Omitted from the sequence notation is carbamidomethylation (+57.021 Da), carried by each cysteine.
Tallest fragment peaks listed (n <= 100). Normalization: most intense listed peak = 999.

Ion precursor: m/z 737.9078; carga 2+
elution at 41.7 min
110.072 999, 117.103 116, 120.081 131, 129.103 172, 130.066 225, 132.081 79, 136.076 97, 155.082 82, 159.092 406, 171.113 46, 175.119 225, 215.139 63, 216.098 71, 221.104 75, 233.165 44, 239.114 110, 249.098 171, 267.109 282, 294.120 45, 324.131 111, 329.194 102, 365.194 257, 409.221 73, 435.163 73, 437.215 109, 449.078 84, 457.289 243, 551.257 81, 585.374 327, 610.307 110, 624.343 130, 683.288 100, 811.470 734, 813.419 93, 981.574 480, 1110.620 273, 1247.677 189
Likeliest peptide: VQHEGLPEPVTLR
Posterior probability: 0.99
Modified residues: none; Elemental formula: C65H107N19O20; Calculated monoisotopic mass: 1473.7940 Da; Precursor error: +4.8 ppm; Intensity explained: 65%; Bond coverage: 7 of 12; Neutral mass: 1473.801 Da
Peak labels: 110.072 imm(H) | 171.113 int(GL) | 175.119 y1 | 215.139 int(TL) | 239.114 int(HE-CO) | 249.098 int(HE-H2O) | 267.109 int(HE) | 324.131 int(HEG) | 365.194 b3 | 437.215 b8-NH3++ | 551.257 b5 | 585.374 y5 | 624.343 y11++ | 811.470 y7 | 981.574 y9 | 1110.620 y10 | 1247.677 y11

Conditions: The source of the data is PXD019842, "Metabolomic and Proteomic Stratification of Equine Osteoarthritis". Taxonomy: Equus caballus. The sample: material: synovial fluid; extract: ProteoMiner depleted. enzyme=trypsin. MS instrument: Q Exactive.